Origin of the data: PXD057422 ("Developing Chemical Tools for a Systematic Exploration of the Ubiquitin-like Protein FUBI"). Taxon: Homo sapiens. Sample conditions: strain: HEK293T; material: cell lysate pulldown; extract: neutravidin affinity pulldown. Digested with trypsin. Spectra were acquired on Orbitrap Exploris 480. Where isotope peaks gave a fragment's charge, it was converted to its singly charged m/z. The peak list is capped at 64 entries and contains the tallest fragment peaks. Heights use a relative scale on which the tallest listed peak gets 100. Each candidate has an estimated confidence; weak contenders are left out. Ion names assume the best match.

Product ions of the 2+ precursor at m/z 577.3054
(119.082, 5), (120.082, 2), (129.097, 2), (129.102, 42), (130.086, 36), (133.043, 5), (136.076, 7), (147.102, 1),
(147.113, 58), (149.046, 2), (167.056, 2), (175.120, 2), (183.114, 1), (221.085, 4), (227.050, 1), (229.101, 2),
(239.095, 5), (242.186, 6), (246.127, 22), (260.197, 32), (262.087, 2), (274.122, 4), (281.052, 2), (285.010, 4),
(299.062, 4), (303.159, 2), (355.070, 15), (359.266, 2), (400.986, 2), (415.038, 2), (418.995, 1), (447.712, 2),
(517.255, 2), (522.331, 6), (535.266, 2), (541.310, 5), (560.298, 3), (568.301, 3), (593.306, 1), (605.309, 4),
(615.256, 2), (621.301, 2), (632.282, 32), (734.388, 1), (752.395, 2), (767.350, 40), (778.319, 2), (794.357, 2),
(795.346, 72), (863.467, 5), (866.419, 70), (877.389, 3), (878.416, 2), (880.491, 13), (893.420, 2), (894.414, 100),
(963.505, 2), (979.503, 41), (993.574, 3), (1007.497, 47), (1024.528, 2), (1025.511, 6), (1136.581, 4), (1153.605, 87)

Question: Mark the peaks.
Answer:
* 894.41 = b7
* 1153.61 = precursor
* 795.35 = b6
* 866.42 = a7
* 147.11 = y1
* 1007.50 = b8
* 129.10 = y1-H2O
* 979.50 = a8
* 767.35 = a6
* 130.09 = y1-NH3
* 632.28 = b5
* 260.20 = y2
* 246.13 = a2
* 880.49 = y7
* 136.08 = Imm-Y
* 242.19 = y2-H2O
* 522.33 = y4
* 133.04 = a1
* 863.47 = y7-NH3
* 274.12 = b2
* 993.57 = y8
* 877.39 = b7-NH3
* 568.30 = precursor-H2O++
* 778.32 = b6-NH3
* 517.26 = b4
* 359.27 = y3
* 615.26 = b5-NH3
* 447.71 = b7++

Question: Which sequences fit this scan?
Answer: C[+57.0215]ISRDYVLK
ID confidence: 99%
Other contenders: -

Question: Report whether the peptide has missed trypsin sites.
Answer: The number of missed sites is 1: after R4.

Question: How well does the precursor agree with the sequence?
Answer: Calculated m/z: 577.3053; error: +0.1 ppm.